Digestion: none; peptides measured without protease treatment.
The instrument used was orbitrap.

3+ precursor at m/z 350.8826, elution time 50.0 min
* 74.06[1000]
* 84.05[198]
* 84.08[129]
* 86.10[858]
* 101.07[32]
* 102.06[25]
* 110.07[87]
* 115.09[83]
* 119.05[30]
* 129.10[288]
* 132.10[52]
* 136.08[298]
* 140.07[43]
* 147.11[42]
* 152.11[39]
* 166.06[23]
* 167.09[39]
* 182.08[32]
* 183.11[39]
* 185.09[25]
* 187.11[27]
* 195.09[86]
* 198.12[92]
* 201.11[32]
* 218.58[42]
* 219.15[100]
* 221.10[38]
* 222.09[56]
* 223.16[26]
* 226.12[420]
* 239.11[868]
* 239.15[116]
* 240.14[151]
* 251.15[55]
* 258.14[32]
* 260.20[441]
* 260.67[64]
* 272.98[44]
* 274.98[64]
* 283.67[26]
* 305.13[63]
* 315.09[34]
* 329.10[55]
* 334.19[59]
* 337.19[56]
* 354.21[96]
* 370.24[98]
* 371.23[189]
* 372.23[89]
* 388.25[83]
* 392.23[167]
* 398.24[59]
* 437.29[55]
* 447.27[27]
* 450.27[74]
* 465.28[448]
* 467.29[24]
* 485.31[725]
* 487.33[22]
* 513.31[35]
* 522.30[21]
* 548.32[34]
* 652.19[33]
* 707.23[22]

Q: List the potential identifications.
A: THILTPQKL [99%]

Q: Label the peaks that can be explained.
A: 239.11 b2, 86.10 immonium L/I, 485.31 y4, 465.28 b4, 260.20 y2, 226.12 internal-PQ, 84.05 immonium Q-NH3, 371.23 y3-NH3, 84.08 immonium K-NH3, 370.24 y3-H2O, 354.21 internal-PQK, 198.12 internal-PQ-CO, 110.07 immonium H, 388.25 y3, 334.19 b3-H2O, 437.29 a4, 251.15 internal-HI, 132.10 y1, 221.10 b2-H2O, 548.32 b5-H2O, 101.07 immonium Q, 447.27 b4-H2O, 283.67 b5++, 223.16 internal-HI-CO, 467.29 y4-H2O

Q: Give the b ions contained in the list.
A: b2, b4 and b5.